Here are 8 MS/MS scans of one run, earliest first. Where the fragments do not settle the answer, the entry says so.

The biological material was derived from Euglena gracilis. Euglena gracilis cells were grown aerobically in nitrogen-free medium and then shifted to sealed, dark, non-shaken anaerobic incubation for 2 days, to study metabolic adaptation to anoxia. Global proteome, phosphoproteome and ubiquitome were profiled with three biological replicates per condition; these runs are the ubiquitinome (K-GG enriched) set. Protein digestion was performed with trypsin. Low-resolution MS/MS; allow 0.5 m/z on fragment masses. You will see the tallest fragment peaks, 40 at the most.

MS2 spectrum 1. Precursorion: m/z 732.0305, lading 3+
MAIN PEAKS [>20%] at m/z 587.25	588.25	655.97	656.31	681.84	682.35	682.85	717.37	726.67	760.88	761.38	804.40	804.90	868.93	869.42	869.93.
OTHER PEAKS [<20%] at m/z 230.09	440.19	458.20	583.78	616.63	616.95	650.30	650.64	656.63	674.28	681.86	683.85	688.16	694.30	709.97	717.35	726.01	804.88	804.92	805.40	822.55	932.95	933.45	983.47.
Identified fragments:
ion	m/z
b4-H2O	440.19
b4	458.20
y10^2+	583.78
b5	587.25
y18^3+	655.97
b6	674.28
y12^2+	681.84
y6	717.37
precursor-H2O^3+	726.01
y14^2+	760.88
y15^2+	804.40
y16^2+	869.42
y17^2+	932.95
y18^2+	983.47
Candidate: DLTQESSAPVNTPHSAAK(+114.04)AR
Assignment confidence: 0.90
Could also be: none close
Mods: a diglycine remnant of ubiquitin on K18 | Bonds covered: 8 of 19

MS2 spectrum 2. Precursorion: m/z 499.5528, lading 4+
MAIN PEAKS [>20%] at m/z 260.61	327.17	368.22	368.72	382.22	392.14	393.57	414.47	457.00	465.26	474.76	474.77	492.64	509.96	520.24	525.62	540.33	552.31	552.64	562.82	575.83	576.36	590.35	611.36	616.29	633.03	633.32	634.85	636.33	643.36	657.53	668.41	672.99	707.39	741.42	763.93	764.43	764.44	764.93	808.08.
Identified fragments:
ion	m/z
y4^2+	260.61
y3	392.14
b12^3+	393.57
b10-H2O^2+ or y14^3+	509.96
y4	520.24
y15^3+	552.64
b12^2+ or y16^3+	590.35
y5-NH3 or b13-H2O^2+	616.29
y5	633.32
y12^2+	643.36
y13^2+	707.39
y14^2+	763.93
Candidate: VAGLKLQGRLAAALLKC(+57.02)GR
Assignment confidence: 0.99
Could also be: none close
Mods: carbamidomethylation on C17 | Bonds covered: 8 of 18

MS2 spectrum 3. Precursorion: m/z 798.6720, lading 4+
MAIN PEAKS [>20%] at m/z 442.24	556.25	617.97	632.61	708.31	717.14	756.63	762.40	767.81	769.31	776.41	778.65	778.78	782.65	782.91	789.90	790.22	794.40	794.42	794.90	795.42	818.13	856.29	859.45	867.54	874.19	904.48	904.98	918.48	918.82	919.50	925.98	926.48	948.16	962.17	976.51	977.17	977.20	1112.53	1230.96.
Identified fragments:
ion	m/z
y10^2+	556.25
y6	708.31
y14^2+ or y23^3+	769.31
precursor-H2O^4+	794.40
y18^2+	904.48
y26^3+	918.82
Candidate: TYSSYKRLQSVAGGVGLTVLSTSKGLM(+15.99)TDR
Assignment confidence: 0.90
Could also be: none close
Mods: oxidation on M27 | Bonds covered: 4 of 29

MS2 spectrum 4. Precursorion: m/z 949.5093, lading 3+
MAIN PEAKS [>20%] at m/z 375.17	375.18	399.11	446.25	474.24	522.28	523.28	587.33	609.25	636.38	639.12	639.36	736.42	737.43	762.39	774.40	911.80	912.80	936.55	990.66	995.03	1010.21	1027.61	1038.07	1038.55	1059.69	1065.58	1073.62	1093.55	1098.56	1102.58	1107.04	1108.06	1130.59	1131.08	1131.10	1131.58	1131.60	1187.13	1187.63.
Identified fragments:
ion	m/z
b3	375.17
a4	446.25
b4	474.24
y4	522.28
y4 iso1	523.28
b5	587.33
y6	736.42
y6 iso1	737.43
y24^3+	911.80
y8	936.55
b18-H2O^2+	990.66
y19-NH3^2+ or y19-H2O^2+	1093.55
b20^2+	1107.04
y20^2+	1131.08
y21^2+	1187.13
Candidate: IFNVLGESVDKM(+15.99)GLIDYSITLPIHR
Assignment confidence: 0.90
Could also be: none close
Mods: oxidation on M12 | Bonds covered: 8 of 24

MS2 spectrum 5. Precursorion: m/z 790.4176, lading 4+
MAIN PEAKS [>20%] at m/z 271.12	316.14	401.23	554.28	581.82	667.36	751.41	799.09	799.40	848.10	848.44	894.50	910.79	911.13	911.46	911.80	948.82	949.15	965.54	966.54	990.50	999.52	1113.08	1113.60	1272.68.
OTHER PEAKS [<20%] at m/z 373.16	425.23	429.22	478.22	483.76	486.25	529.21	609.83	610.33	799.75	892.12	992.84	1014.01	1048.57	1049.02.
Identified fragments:
ion	m/z
y2-NH3	271.12
b3	316.14
a4	401.23
y3	425.23
b4	429.22
y8^2+	483.76
b5	486.25
y4	554.28
b11^2+ or y10^2+	581.82
y11^2+	609.83
y5	667.36
y14-NH3^2+ or y14-H2O^2+	751.41
y22^3+	799.40
y23^3+	848.10
y24^3+	892.12
y7	894.50
y25^3+	911.13
y26^3+	948.82
y8	965.54
y8 iso1	966.54
b19^2+ or y18^2+	999.52
y19^2+	1049.02
y20^2+	1113.08
b12-H2O	1272.68
Candidate: LAMIGMFGLEVQNHVTAQGPVANLIEHLR
Assignment confidence: 0.99
Could also be: none close
Mods: none | Bonds covered: 13 of 28

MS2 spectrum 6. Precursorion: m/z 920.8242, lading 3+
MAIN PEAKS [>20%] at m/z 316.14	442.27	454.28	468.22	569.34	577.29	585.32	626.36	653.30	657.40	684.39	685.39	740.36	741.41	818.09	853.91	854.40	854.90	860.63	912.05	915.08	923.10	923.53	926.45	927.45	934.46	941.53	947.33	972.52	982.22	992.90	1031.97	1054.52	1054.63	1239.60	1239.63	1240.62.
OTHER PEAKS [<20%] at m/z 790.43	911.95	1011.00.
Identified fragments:
ion	m/z
b3	316.14
b5-H2O	468.22
y5	577.29
b6	585.32
b7	684.39
y6	740.36
b16^2+	790.43
y15^2+ or b17^2+	853.91
precursor-H2O^3+	915.08
b10-H2O	923.53
y7	926.45
y7 iso1	927.45
b10	941.53
b20^2+ or y18^2+	1011.00
y9	1054.52
b11	1054.63
y11	1239.60
Candidate: LAMLGVVGSLIPELQGQGAWYTLSEK
Assignment confidence: 0.90
Could also be: none close
Mods: none | Bonds covered: 11 of 25

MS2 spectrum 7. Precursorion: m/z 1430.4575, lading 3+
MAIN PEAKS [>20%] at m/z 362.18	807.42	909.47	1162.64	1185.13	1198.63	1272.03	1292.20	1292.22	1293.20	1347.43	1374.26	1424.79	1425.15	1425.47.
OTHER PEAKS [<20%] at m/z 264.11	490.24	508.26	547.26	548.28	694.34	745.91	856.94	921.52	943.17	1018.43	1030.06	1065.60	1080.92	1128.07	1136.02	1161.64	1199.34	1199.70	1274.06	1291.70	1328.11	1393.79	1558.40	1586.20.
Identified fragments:
ion	m/z
y3	362.18
y5	547.26
y6	694.34
y7	807.42
b22^2+	1185.13
b24^2+	1292.20
b13	1393.79
precursor-H2O^3+	1424.79
Candidate: QPEAEGKIRGTLLLSLAFMEALTIYGLVVALAIIFANPFV
Assignment confidence: 0.60
Could also be: none of these (0.40)

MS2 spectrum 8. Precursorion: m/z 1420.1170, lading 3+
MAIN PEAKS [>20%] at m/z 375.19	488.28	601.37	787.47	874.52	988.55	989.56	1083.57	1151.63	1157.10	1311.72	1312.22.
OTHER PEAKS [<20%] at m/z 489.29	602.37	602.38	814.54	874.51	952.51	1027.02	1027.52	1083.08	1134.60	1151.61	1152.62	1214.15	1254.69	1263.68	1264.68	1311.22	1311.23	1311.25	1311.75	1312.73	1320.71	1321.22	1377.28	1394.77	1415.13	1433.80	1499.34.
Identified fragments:
ion	m/z
y3	375.19
y4	488.28
y4 iso1	489.29
y5	601.37
y5 iso1	602.37
y7	787.47
y8	874.52
b10	952.51
y9	988.55
y9 iso1	989.56
b19^2+	1027.02
b20^2+	1083.57
y10-NH3	1134.60
y10	1151.63
y10 iso1	1152.62
b21^2+	1157.10
b23-H2O^2+	1254.69
b23^2+	1263.68
y11	1264.68
b24-H2O^2+ or y23-H2O^2+	1311.22
y23^2+ or b24^2+	1320.71
b26^2+	1433.80
Candidate: VLPGWGTAGIM(+15.99)LIFM(+15.99)TLFAIFLTIILEIYNSSVILDIK
Assignment confidence: 0.90
Could also be: none close
Mods: oxidation on M11 and oxidation on M15 | Bonds covered: 14 of 37